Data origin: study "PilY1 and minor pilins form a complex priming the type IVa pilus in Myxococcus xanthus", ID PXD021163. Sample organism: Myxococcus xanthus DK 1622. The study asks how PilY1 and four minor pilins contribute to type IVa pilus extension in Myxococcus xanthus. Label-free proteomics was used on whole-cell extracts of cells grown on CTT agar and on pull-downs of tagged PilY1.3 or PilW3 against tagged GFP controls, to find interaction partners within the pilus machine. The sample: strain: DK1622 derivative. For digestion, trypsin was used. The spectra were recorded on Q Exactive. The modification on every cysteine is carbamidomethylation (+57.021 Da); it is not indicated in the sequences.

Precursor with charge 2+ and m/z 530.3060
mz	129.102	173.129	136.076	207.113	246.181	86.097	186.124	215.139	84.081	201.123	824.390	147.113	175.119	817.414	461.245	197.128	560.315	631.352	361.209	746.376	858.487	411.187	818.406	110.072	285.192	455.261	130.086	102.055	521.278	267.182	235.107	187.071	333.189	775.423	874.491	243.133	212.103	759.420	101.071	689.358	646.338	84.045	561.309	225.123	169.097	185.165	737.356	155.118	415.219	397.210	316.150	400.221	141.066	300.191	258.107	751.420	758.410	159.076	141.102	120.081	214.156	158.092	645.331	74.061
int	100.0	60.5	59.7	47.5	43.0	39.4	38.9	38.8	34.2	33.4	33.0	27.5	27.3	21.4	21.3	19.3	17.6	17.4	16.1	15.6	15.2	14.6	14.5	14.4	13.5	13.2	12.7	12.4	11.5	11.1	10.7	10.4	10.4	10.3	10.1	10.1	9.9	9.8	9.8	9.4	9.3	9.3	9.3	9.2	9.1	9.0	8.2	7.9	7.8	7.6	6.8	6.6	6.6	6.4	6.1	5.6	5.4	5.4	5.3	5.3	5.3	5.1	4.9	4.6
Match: GKVDVTVN(+0.98)VK, 99%
Mods: deamidation on N8 | Molecular formula: C46H82N12O16 | Calculated mass: 1058.5972 Da | Precursor error: +0.3 ppm | Cleavages seen: 6 of 9
Fragment assignments: 74.06 is imm T | 84.08 is imm K-17 | 129.10 is y1-18 | 130.09 is y1-17 | 147.11 is y1 | 169.10 is b2-17 | 186.12 is b2 | 246.18 is y2 | 267.18 is b3-18 | 285.19 is b3 | 361.21 is y3 | 400.22 is b4 | 775.42 is y7 | 874.49 is y8